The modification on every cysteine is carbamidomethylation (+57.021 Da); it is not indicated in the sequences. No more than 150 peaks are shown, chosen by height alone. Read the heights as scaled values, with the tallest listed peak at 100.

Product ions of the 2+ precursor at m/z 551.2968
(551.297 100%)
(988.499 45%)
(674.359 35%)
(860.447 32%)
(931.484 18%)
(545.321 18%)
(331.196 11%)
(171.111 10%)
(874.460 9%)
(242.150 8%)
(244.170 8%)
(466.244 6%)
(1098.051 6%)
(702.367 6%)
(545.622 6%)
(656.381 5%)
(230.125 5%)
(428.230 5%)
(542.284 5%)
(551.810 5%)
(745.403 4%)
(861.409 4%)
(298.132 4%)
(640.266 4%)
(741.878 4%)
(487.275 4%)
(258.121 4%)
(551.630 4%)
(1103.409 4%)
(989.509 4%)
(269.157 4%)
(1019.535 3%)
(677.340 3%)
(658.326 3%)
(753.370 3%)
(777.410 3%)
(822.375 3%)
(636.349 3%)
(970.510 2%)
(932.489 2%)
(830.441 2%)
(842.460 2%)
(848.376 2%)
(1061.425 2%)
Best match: LGAWETLSPK
P(correct): 99%
Calculated monoisotopic mass: 1100.5866 Da; Precursor error: -6.9 ppm; Backbone bonds with an ion: 8 of 9
Matched peaks: 171.111 (b2), 230.125 (int. AW-CO), 242.150 (b3), 244.170 (y2), 258.121 (int. AW), 331.196 (y3), 428.230 (b4), 466.244 (y8 2+), 542.284 (precursor-H2O 2+), 545.321 (y5), 551.297 (precursor 2+), 658.326 (b6), 674.359 (y6), 753.370 (b7-H2O), 842.460 (y7-H2O), 860.447 (y7), 931.484 (y8), 932.489 (y8 13C), 970.510 (y9-H2O), 988.499 (y9), 989.509 (y9 13C)

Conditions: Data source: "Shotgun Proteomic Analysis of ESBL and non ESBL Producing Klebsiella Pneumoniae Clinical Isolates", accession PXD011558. This one is from Klebsiella pneumoniae subsp. pneumoniae KP5-1. Shotgun proteomics of clinical Klebsiella pneumoniae isolates, comparing isolates that produce extended-spectrum beta-lactamase (ESBL) with non-producers. Proteolytic enzyme: trypsin. Measurements were performed with TripleTOF 5600 as the instrument.